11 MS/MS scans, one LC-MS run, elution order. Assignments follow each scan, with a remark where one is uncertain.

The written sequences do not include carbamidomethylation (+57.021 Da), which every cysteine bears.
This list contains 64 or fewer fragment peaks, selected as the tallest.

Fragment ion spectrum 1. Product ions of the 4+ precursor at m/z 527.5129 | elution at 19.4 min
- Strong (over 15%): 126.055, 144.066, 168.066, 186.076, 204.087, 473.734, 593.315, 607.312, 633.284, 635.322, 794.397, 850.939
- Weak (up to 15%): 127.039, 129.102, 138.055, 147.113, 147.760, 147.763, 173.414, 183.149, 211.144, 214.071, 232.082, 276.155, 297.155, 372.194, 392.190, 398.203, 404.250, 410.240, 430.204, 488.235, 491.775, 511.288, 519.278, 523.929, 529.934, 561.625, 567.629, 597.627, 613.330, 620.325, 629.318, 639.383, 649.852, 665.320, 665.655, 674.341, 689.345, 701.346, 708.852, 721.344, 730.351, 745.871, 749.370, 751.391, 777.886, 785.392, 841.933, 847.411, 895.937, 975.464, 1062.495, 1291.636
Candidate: IPAQTKSPEETDKEK with O-linked sugar of composition HexNAc2 (+406.159 Da) (unlocalised), probability 0.90
Ion assignments: 147.113 = y1, 276.155 = y2, 404.250 = y3, 519.278 = y4, 620.325 = y5, 749.370 = y6, 975.464 = y8, 488.235 = y8^2+, 1062.495 = y9, 1291.636 = y11, 745.871 = y13^2+, 794.397 = y14^2+, 529.934 = y14^3+, 211.144 = b2, 410.240 = b4, 511.288 = b5, 639.383 = b6, 777.886 = b14^2+, 129.102 = y1-H2O, 701.346 = y12-H2O^2+, 785.392 = y14-H2O^2+, 183.149 = a2, 138.055 = HexNAc fragment oxonium, 144.066 = HexNAc fragment oxonium, 168.066 = HexNAc-2H2O oxonium, 186.076 = HexNAc-H2O oxonium, 204.087 = HexNAc oxonium, 567.629 = Y0^3+, 635.322 = Y1^3+, 850.939 = Y0^2+, 297.155 = internal-PAQ, 398.203 = internal-PAQT, 613.330 = internal-PAQTKS

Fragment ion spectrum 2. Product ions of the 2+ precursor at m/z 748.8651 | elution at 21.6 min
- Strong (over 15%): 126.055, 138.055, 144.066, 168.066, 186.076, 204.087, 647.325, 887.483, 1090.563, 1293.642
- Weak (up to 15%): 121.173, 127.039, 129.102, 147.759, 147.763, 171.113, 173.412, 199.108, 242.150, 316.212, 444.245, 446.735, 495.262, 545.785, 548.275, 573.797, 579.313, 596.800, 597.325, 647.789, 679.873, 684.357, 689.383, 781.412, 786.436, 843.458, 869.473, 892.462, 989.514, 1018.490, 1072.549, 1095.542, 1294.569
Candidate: TPPTTVSGK with O-linked sugar of composition HexNAc3 (+609.238 Da) (unlocalised), probability 0.90
Ion assignments: 689.383 = y7, 786.436 = y8, 199.108 = b2, 597.325 = b6, 684.357 = b7, 129.102 = y1-H2O, 579.313 = b6-H2O, 171.113 = a2, 138.055 = HexNAc fragment oxonium, 144.066 = HexNAc fragment oxonium, 168.066 = HexNAc-2H2O oxonium, 186.076 = HexNAc-H2O oxonium, 204.087 = HexNAc oxonium, 444.245 = Y0^2+, 545.785 = Y1^2+, 887.483 = Y0, 1090.563 = Y1

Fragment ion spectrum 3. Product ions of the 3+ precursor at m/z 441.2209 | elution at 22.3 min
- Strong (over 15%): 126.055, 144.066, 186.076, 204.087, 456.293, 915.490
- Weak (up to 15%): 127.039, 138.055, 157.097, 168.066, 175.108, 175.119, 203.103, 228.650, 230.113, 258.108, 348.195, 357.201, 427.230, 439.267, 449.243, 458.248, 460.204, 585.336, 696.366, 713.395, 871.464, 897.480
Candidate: TTQEPLAR with O-linked sugar of composition HexNAc2 (+406.159 Da); the site is not settled, probability 0.90
Ion assignments: 175.119 = y1, 456.293 = y4, 228.650 = y4^2+, 585.336 = y5, 713.395 = y6, 357.201 = y6^2+, 203.103 = b2, 460.204 = b4, 439.267 = y4-NH3, 696.366 = y6-NH3, 348.195 = y6-H2O^2+, 175.108 = a2, 138.055 = HexNAc fragment oxonium, 144.066 = HexNAc fragment oxonium, 168.066 = HexNAc-2H2O oxonium, 186.076 = HexNAc-H2O oxonium, 204.087 = HexNAc oxonium, 458.248 = Y0^2+, 915.490 = Y0, 230.113 = internal-TQ, 258.108 = internal-QE

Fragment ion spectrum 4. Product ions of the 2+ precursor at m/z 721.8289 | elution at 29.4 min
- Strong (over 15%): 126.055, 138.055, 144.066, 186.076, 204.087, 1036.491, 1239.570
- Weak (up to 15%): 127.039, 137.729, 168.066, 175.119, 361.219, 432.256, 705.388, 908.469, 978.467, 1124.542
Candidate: DTDSSVASVR, carrying O-linked sugar of composition HexNAc2 (+406.159 Da) at an undetermined site, probability 0.90
Ion assignments: 175.119 = y1, 361.219 = y3, 432.256 = y4, 705.388 = y7, 138.055 = HexNAc fragment oxonium, 144.066 = HexNAc fragment oxonium, 168.066 = HexNAc-2H2O oxonium, 186.076 = HexNAc-H2O oxonium, 204.087 = HexNAc oxonium, 1036.491 = Y0, 1239.570 = Y1

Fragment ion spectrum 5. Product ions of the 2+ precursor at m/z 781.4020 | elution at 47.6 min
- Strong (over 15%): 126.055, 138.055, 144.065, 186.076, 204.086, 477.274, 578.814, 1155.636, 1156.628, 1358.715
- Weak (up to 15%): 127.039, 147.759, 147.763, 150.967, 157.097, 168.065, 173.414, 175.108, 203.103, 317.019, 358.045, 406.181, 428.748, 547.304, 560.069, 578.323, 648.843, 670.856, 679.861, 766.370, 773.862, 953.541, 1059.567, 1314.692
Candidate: no reliable match

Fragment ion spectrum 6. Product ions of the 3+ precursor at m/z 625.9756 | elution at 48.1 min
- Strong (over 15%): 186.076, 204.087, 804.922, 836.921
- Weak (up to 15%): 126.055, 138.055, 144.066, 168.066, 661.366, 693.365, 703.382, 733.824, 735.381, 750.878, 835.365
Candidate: none found

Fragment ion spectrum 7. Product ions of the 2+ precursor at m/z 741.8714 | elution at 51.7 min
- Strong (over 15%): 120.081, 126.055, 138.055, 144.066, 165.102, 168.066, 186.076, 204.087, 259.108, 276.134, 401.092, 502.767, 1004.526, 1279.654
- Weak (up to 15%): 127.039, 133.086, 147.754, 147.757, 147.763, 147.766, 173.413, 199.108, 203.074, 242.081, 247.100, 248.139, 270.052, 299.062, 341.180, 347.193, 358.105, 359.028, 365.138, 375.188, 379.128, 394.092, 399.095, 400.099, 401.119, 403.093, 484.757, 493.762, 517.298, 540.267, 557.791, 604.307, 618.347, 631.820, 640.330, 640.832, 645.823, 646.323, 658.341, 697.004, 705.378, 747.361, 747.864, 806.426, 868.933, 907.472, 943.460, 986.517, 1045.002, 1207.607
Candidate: FQPTTSTGIAEK with O-linked sugar of composition HexNAc1 (+203.079 Da); the site is not settled, probability 0.90
Ion assignments: 347.193 = y3, 517.298 = y5, 618.347 = y6, 705.378 = y7, 806.426 = y8, 907.472 = y9, 1004.526 = y10, 502.767 = y10^2+, 276.134 = b2, 986.517 = y10-H2O, 493.762 = y10-H2O^2+, 557.791 = y11-H2O^2+, 259.108 = b2-NH3, 248.139 = a2, 138.055 = HexNAc fragment oxonium, 144.066 = HexNAc fragment oxonium, 168.066 = HexNAc-2H2O oxonium, 186.076 = HexNAc-H2O oxonium, 204.087 = HexNAc oxonium, 640.330 = Y0^2+, 1279.654 = Y0, 199.108 = internal-PT, 120.081 = Imm-F, 640.832 = Y0^2+ M+1

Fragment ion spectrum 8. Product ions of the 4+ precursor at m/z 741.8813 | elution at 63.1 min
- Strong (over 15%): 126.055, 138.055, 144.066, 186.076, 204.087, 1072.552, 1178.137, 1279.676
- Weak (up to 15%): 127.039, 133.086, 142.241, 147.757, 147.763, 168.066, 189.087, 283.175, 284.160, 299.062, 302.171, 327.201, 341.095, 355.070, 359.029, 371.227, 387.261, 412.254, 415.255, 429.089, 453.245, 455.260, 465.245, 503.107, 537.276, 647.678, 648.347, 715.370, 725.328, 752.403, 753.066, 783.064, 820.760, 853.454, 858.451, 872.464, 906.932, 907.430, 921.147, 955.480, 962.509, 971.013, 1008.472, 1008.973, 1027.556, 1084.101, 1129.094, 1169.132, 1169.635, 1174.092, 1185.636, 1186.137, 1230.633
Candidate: not identified

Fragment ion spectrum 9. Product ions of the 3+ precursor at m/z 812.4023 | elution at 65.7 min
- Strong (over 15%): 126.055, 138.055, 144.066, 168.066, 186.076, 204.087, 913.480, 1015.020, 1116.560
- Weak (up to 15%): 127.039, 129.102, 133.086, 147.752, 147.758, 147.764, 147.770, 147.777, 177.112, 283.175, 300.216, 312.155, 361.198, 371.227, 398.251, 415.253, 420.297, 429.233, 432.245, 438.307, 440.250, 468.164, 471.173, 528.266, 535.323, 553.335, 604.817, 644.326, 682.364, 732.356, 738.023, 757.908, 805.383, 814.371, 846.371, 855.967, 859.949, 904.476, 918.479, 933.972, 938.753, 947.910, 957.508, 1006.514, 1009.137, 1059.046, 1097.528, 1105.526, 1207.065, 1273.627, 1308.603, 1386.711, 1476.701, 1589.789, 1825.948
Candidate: unknown

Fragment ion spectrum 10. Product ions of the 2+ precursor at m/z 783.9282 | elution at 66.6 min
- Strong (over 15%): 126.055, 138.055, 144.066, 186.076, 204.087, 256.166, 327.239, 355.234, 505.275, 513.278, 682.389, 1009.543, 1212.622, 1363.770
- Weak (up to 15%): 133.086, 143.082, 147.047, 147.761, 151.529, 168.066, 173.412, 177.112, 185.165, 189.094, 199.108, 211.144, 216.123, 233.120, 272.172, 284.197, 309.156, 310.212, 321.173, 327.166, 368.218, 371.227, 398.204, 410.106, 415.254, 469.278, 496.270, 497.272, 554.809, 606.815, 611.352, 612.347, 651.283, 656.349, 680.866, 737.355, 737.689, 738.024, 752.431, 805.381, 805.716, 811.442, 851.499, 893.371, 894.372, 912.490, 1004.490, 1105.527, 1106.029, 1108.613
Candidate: AALVPTQAVPGSPR with O-linked sugar of composition HexNAc1 (+203.079 Da) (unlocalised), probability 0.90
Ion assignments: 272.172 = y2, 513.278 = y5, 612.347 = y6, 811.442 = y8, 912.490 = y9, 1009.543 = y10, 505.275 = y10^2+, 1108.613 = y11, 554.809 = y11^2+, 611.352 = y12^2+, 143.082 = b2, 256.166 = b3, 355.234 = b4, 752.431 = b8, 851.499 = b9, 496.270 = y10-H2O^2+, 327.239 = a4, 138.055 = HexNAc fragment oxonium, 144.066 = HexNAc fragment oxonium, 168.066 = HexNAc-2H2O oxonium, 186.076 = HexNAc-H2O oxonium, 204.087 = HexNAc oxonium, 682.389 = Y0^2+, 1363.770 = Y0, 199.108 = internal-PT, 284.197 = internal-ALV, 309.156 = internal-PTQ-H2O, 310.212 = internal-LVP, 327.166 = internal-PTQ, 398.204 = internal-PTQA, 497.272 = internal-PTQAV

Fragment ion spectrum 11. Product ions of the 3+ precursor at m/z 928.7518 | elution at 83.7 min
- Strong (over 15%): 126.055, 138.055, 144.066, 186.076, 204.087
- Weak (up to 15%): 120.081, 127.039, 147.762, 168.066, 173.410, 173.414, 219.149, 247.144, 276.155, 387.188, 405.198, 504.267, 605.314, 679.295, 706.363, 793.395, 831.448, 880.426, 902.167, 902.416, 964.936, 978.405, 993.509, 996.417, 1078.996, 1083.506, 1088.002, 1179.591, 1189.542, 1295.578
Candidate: FVSETDTSEWISSTTVEEK, carrying O-linked sugar of composition HexNAc3 (+609.238 Da) at an undetermined site, probability 0.90
Ion assignments: 276.155 = y2, 405.198 = y3, 504.267 = y4, 605.314 = y5, 706.363 = y6, 793.395 = y7, 880.426 = y8, 993.509 = y9, 1179.591 = y10, 964.936 = y17^2+, 247.144 = b2, 679.295 = b6, 996.417 = b9, 1295.578 = b11, 387.188 = y3-H2O, 978.405 = b9-H2O, 219.149 = a2, 138.055 = HexNAc fragment oxonium, 144.066 = HexNAc fragment oxonium, 168.066 = HexNAc-2H2O oxonium, 186.076 = HexNAc-H2O oxonium, 204.087 = HexNAc oxonium, 1088.002 = Y0^2+, 1189.542 = Y1^2+, 120.081 = Imm-F

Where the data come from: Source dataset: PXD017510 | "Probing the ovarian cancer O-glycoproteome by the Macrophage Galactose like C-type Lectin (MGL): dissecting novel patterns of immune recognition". The sample derives from Homo sapiens. Protease: trypsin. Acquisition details: instrument Orbitrap Fusion, fragmentation HCD.